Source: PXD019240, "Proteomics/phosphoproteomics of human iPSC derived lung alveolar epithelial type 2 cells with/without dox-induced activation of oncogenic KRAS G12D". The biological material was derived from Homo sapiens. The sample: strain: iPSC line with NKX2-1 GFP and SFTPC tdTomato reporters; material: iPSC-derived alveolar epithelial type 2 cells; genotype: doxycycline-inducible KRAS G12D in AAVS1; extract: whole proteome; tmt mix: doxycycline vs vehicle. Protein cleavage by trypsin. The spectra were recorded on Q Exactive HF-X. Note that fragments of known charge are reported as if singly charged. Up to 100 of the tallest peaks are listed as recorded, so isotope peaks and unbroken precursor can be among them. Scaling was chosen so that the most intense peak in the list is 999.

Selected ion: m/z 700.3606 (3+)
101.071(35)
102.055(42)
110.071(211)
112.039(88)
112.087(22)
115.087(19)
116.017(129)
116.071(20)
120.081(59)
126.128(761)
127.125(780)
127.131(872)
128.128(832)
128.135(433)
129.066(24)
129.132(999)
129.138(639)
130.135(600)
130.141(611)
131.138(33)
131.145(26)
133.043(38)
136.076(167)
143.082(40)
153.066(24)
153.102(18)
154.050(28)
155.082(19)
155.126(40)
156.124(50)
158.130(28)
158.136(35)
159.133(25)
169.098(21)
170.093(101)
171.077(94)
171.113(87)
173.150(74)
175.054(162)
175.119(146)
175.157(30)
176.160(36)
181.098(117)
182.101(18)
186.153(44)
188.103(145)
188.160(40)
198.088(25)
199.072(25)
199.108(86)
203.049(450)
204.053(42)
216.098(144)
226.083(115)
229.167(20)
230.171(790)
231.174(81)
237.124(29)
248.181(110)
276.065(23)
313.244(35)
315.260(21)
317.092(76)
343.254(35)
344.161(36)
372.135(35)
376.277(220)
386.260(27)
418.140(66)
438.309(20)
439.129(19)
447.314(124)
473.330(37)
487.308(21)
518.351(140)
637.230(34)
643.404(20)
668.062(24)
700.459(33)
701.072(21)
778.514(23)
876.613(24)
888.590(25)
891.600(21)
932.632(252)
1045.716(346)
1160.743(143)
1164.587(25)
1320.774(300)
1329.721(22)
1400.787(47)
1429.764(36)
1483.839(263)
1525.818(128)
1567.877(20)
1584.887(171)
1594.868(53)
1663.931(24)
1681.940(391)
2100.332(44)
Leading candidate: (ac)-C(cam)NTPTYC(cam)DLGK(tmt)AAK(tmt)
Chance of being right: 99%
Molecular formula: C84[13C]8H149N21[15N]2O28S2
Calculated monoisotopic mass: 2098.0593 Da
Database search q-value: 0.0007
Protein: Non-selective voltage-gated ion channel VDAC3 (VDAC3, Q9Y277)
Protein positions: 2-15
Neutral mass: 2098.060 Da
Annotated peaks: 115.087 internal AA-CO; 126.128 tag reporter; 127.125 tag reporter; 127.131 tag reporter; 128.128 tag reporter; 128.135 tag reporter; 129.132 tag reporter; 129.138 tag reporter; 130.135 tag reporter; 130.141 tag reporter; 131.138 tag reporter; 131.145 tag reporter; 133.043 imm C(cam); 136.076 imm Y; 143.082 internal AA; 171.113 internal LG; 175.054 a1; 181.098 internal TP-H2O; 182.101 internal TP-H2O isotope; 188.103 internal NT-CO; 198.088 internal NT-H2O; 199.108 internal TP; 203.049 b1; 204.053 b1 isotope; 216.098 internal NT; 230.171 cleaved tag; 231.174 cleaved tag isotope; 276.065 internal C(cam)D; 317.092 b2; 376.277 y1; 418.140 b3; 438.309 y4²⁺; 439.129 internal YC(cam)D; 447.314 y2; 518.351 y3; 637.230 internal PTYC(cam)D; 932.632 y5; 1045.716 y6; 1160.743 y7; 1320.774 y8; 1483.839 y9; 1584.887 y10; 1663.931 y11-H2O; 1681.940 y11